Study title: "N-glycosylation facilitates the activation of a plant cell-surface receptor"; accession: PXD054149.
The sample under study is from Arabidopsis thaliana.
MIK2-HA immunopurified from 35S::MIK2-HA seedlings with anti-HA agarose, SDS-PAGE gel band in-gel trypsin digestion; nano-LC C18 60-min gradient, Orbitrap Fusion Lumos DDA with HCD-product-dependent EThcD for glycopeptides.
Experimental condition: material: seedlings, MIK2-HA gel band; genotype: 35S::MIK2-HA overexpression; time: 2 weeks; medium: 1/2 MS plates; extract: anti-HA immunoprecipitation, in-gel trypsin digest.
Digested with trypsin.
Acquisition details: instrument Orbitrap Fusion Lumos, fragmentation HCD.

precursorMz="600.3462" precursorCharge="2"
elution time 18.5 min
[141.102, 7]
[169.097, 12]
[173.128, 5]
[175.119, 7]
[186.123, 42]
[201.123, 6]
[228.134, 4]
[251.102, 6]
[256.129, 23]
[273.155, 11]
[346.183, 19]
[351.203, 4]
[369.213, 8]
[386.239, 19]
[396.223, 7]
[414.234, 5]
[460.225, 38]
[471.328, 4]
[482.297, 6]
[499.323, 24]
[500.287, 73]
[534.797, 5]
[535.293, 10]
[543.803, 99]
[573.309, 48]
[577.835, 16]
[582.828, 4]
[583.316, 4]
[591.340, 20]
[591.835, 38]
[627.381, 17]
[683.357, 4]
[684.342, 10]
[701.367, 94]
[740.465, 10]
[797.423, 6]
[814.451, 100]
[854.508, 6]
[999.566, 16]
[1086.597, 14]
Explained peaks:
y1 175.119
y3 346.183
y4 460.225
y5 573.309
y6 701.367
y7 814.451
y8 999.566
y8++ 500.287
y9 1086.597
y9++ 543.803
b2 201.123
b3 386.239
b4 499.323
b5 627.381
b6 740.465
b7 854.508
y6-NH3 684.342
y7-NH3 797.423
y9-H2O++ 534.797
y9-NH3++ 535.293
b3-NH3 369.213
b4-NH3 482.297
a2 173.128
a4 471.328
precursor-H2O++ 591.340
precursor-NH3++ 591.835
internal LN 228.134
internal SK[+57.0215] 273.155
Putative IDs:
1. ISK[+57.0215]LQLNGNR	90%
Formula: C50H90N18O16 | Theoretical neutral mass: 1198.6782 Da | Intensity explained: 84% | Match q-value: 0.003 | Measured neutral mass: 1198.678 Da | Order not shown by the fragments: G8-N9